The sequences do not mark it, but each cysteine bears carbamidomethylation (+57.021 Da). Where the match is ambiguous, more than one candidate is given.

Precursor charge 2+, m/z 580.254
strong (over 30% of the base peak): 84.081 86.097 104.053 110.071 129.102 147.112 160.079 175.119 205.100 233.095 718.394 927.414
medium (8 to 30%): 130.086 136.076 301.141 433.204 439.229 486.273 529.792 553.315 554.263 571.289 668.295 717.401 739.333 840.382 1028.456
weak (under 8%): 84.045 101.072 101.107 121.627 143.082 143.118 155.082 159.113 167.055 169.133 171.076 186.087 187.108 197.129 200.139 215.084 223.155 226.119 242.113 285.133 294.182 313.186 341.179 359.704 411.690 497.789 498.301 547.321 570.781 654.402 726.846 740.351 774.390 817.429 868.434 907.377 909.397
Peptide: MTSTANDTYR (99%)
PTMs: none; Formula: C46H74N14O19S; Matched intensity: 36%
Annotation: 104.053 is imm. M; 136.076 is imm. Y; 175.119 is y1; 205.100 is a2; 215.084 is b2-H2O; 233.095 is b2; 411.690 is y7-H2O²⁺; 439.229 is y3; 668.295 is y5; 739.333 is y6; 840.382 is y7; 909.397 is y8-H2O; 927.414 is y8; 1028.456 is y9

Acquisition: Cleaved with trypsin.